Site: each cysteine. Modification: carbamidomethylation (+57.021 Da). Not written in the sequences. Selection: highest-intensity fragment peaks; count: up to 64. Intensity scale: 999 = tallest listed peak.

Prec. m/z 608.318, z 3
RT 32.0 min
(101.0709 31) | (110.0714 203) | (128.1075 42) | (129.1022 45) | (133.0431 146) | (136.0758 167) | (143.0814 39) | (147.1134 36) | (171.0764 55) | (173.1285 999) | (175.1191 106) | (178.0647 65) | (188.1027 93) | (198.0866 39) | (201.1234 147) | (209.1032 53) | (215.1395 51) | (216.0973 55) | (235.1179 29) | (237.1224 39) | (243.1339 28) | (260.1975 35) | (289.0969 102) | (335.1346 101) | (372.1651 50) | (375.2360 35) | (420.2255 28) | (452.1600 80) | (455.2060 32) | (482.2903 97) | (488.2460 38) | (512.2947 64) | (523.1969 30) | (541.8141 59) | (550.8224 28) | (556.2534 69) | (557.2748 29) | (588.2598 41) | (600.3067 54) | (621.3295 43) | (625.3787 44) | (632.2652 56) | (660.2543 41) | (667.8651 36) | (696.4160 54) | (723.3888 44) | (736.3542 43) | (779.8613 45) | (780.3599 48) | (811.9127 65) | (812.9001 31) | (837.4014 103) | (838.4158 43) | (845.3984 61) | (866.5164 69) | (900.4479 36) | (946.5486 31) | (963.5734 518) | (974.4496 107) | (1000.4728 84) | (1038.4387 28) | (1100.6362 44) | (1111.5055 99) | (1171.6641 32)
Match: SLCQYAHPGLALHTVR
Probability correct: 99%
Not ruled out: -
Modified residues: only the fixed ones; Molecular formula: C80H127N25O22S; Monoisotopic mass: 1821.9308 Da; Explained intensity: 64%; Backbone bonds with an ion: 11 of 15; Observed mass: 1821.932 Da; Residues whose order the peaks leave open: S1-L2, C3-Q4, G9-L10, T14-V15
Annotated peaks: imm. Q 101.0709, imm. H 110.0714, imm. C(cam) 133.0431, imm. Y 136.0758, a2 173.1285, y1 175.1191, b2 201.1234, AH internal 209.1032, HP internal 235.1179, CQ internal 289.0969, YAH internal 372.1651, y3 375.2360, CQY internal 452.1600, y9^2+ 482.2903, y4 512.2947, CQYA internal 523.1969, y10-H2O^2+ 541.8141, y10^2+ 550.8224, y5 625.3787, y12^2+ 667.8651, y6 696.4160, y13-NH3^2+ 723.3888, y14^2+ 811.9127, y8 866.5164, y9-NH3 946.5486, y9 963.5734, y10 1100.6362, y11 1171.6641

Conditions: Sample details: run type: standard. The technique used to fragment the peptides was HCD. These are synthetic peptides, not a digest.